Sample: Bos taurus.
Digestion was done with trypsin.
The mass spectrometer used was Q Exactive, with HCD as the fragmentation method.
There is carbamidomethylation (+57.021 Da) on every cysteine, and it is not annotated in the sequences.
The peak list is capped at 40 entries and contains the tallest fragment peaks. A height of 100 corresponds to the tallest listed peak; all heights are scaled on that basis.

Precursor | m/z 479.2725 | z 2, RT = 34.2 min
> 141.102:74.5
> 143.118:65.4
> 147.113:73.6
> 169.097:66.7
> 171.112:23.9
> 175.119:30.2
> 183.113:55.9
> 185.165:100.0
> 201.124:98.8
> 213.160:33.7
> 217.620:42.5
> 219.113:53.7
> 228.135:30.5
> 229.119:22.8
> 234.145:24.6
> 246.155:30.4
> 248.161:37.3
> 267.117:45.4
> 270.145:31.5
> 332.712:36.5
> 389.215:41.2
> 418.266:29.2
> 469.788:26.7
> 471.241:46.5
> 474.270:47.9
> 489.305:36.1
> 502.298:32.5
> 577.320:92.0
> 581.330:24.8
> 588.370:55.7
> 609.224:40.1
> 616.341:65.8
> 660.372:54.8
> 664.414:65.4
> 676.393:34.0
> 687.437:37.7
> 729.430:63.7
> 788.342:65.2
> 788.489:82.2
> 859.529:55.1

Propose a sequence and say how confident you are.
EVLNINQK
Conf.: 99%

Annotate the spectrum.
a2 (201.124), y1 (147.113), y5 (616.341), y6 (729.430), y3 (389.215), y4 (502.298), b2 (229.119)

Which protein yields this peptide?
Complement C2 (C2, Q3SYW2), residues 395 to 402.

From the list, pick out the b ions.
b2.

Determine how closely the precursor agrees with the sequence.
Referenced to the computed m/z of 479.2718, the error is +1.4 ppm.